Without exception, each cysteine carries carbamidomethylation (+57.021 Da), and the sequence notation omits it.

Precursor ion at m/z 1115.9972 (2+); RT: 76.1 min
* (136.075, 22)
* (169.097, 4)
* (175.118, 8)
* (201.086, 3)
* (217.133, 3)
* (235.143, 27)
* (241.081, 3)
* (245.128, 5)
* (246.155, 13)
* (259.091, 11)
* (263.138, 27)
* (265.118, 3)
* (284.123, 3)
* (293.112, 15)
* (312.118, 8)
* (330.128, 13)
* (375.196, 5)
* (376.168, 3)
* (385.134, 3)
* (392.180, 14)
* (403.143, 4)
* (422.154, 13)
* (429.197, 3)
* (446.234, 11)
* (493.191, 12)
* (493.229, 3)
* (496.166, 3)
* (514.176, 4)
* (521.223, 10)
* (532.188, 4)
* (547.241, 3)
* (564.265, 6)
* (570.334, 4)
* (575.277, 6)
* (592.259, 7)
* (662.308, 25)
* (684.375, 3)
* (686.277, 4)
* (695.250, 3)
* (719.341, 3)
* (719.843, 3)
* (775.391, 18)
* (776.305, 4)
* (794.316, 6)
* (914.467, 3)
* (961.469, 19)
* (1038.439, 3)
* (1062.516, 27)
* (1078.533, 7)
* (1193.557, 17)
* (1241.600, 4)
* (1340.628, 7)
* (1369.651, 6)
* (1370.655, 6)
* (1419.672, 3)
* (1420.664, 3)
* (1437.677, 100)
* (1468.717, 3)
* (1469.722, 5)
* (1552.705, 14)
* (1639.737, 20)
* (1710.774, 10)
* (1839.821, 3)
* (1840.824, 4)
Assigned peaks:
mz,ion
136.075,immonium Y
175.118,y1
201.086,internal EA
235.143,a2
241.081,internal EE-H2O
245.128,b2-H2O
246.155,y2
259.091,internal EE
263.138,b2
265.118,internal YE-CO
293.112,internal YE
312.118,internal EEA-H2O
330.128,internal EEA
375.196,y3
376.168,internal PFM
392.180,b3
403.143,internal EASD
422.154,internal YEE
446.234,y4
493.191,internal YEEA
493.229,a4
521.223,b4
564.265,a5
575.277,y5
592.259,b5
662.308,y6
719.341,y12²⁺
719.843,y12²⁺+i
775.391,y7
776.305,b7-H2O
794.316,b7
961.469,y8
1038.439,b9
1062.516,y9
1193.557,y10
1340.628,y11
1419.672,y12-H2O
1420.664,y12-NH3
1437.677,y12
1552.705,y13
1639.737,y14
1710.774,y15
1839.821,y16
1840.824,y16+i
Matches:
1. VYEEASDPFMTWLSEAEAR, near certain, 99%
Chemical formula: C99H143N23O34S
Cleavages seen: 17 of 18
Source protein: Nesprin-1-like (LOC116308019, A0A6P8J3K3)
Order not shown by the fragments: V1-Y2

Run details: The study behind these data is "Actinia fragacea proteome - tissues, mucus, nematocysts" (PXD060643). This sample is of Actinia fragacea origin. The sample: material: nematocysts; extract: SDT buffer protein extract, trypsin digest. Proteolysis was carried out with trypsin. The data come from Q Exactive HF.